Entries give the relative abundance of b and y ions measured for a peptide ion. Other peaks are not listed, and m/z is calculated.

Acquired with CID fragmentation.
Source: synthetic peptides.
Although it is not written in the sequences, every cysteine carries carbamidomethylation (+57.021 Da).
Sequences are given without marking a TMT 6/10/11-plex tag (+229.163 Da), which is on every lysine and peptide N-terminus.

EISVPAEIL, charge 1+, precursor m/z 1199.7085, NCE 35
359.213 13 b1
445.266 3 y4
472.297 22 b2
542.318 24 y5
559.329 49 b3
641.387 45 y6
658.397 100 b4
755.450 2 b5
826.487 7 b6
955.530 26 b7
1068.614 15 b8

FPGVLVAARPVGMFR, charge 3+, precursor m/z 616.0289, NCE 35
175.119 1 y1
305.163 2 y5 2+
322.187 1 y2
353.689 1 y6 2+
377.239 18 b1
467.258 2 y8 2+
502.777 1 y9 2+
510.249 4 y4
531.313 6 b3
552.311 2 y10 2+
570.858 21 b9 2+
609.318 2 y5
630.381 20 b4
658.387 1 y12 2+
668.919 4 b11 2+
686.898 4 y13 2+
697.430 8 b12 2+
706.370 36 y6
735.424 100 y14 2+
743.465 25 b5
762.950 22 b13 2+
836.484 28 b14 2+
842.534 8 b6
913.571 3 b7
984.608 2 b8

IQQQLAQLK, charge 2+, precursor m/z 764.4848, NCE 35
343.254 68 b1
344.731 9 y4 2+
376.276 93 y1
401.273 2 y5 2+
471.313 48 b2
489.360 52 y2
593.361 5 y8 2+
599.371 45 b3
617.418 55 y3
688.456 84 y4
727.430 73 b4
801.540 64 y5
840.514 65 b5
911.551 64 b6
929.598 50 y6
1039.610 71 b7
1057.657 42 y7
1152.694 61 b8
1185.715 100 y8

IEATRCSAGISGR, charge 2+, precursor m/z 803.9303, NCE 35
319.172 12 y3
343.254 31 b1
472.297 69 b2
480.760 6 b6 2+
489.278 25 y5
524.276 6 b7 2+
532.767 6 y10 2+
543.334 25 b3
559.795 19 b8 2+
560.315 38 y6
568.285 56 y11 2+
588.306 31 b9 2+
632.807 12 y12 2+
644.382 44 b4
647.347 38 y7
688.364 38 b11 2+
716.874 100 b12 2+
807.378 12 y8
963.479 6 y9
1047.545 19 b7
1064.527 6 y10
1118.583 38 b8
1135.564 25 y11
1264.606 6 y12
1288.688 12 b10
1375.720 6 b11
1432.742 50 b12

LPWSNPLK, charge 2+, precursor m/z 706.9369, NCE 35
343.254 41 b1
376.276 9 y1
440.307 2 b2
489.360 2 y2
535.813 17 y7 2+
586.413 31 y3
626.386 4 b3
700.456 6 y4
713.418 2 b4
787.488 13 y5
827.461 14 b5
973.567 4 y6
1037.598 5 b7
1070.620 100 y7